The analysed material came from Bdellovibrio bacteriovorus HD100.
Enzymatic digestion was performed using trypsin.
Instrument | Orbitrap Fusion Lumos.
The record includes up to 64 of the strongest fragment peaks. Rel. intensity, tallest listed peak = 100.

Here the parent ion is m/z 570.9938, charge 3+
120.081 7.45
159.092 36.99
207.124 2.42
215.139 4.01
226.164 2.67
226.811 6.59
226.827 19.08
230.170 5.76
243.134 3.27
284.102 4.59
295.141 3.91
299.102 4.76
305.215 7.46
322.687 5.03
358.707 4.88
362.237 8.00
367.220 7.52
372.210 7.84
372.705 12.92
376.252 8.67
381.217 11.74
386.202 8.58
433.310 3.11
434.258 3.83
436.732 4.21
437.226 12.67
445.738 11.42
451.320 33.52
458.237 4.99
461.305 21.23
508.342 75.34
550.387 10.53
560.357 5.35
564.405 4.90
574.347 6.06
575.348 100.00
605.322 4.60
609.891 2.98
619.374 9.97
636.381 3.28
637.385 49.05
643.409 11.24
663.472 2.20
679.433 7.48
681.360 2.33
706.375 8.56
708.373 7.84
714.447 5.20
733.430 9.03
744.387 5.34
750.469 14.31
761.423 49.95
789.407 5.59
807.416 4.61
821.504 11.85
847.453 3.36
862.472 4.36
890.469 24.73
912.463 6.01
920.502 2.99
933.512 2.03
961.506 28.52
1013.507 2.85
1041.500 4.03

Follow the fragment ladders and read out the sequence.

Precursor record: m/z 570.9938 | charge 3+ | neutral mass 1709.960 Da.

y series, read from the C-terminus, beginning at water plus a proton (19.018):
y1 451.320: +432.302 = K(+304.21)
y2 508.342: +57.022 = G
y3 637.385: +129.043 = E
y4 750.469: +113.084 = L/I
y5 821.504: +71.035 = A
Remaining mass between the last y ion and MH+: 889.46 = a gap (residues unknown)

Beginning at a proton (1.007), read the b ions from the N-terminus:
b1 362.237: +361.230 = G with the terminal +304.21
b2 461.305: +99.068 = V
b3 575.348: +114.043 = N
b4 761.423: +186.075 = W
b5 890.469: +129.046 = E
b6 961.506: +71.037 = A

Matched peptide: [TMTpro]-GVNWEALEGK[TMTpro]. Calculated mass: 1709.960 Da. Telling L from I takes more than these masses.

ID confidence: 0.99
Identified fragments: {"159.092": "W immonium", "215.139": "int LE-CO", "226.164": "y_1 2+", "243.134": "int LE", "305.215": "whole tag", "362.237": "b_1", "433.310": "a_2", "451.320": "y_1", "461.305": "b_2", "508.342": "y_2", "575.348": "b_3", "619.374": "y_3-H2O", "637.385": "y_3", "733.430": "a_4", "750.469": "y_4", "761.423": "b_4", "821.504": "y_5", "862.472": "a_5", "890.469": "b_5", "933.512": "a_6", "961.506": "b_6"}